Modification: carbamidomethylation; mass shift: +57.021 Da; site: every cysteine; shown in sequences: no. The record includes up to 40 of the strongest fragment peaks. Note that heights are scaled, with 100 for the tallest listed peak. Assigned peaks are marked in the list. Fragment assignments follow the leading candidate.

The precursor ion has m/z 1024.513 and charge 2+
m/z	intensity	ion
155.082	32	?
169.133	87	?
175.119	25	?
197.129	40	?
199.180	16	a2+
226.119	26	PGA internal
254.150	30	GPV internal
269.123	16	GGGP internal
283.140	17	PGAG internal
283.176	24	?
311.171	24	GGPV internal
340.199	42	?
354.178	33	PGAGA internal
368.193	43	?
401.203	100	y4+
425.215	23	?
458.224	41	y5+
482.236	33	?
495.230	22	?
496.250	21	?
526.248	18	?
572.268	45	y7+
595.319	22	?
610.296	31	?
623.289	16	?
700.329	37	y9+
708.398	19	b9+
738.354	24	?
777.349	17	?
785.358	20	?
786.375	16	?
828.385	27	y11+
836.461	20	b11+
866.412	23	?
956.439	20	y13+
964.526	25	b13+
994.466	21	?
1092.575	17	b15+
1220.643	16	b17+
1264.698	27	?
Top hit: IIPGAGAGAGAGAGAGAGAGAGGGPVGE - 90%
Modified residues: none
Elemental formula: C85H138N28O31
Monoisotopic mass: 2047.0083 Da
Explained intensity: 46%
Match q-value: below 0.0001
From protein: FAD-binding PCMH-type domain-containing protein (FRAAL2801, Q0RM07)
Precursor neutral mass: 2047.011 Da
Order not shown by the fragments: I1-A9, G10-A11, G12-A13, G14-A15, G16-A17, G18-A19, G20-A21, P25-E28

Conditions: The sample was prepared from Frankia alni ACN14a. Proteins briefly run into SDS-PAGE, excised as a single band, trypsin-digested; peptides analysed by nanoLC-MS/MS on a Q Exactive HF. Proteolytic enzyme: trypsin.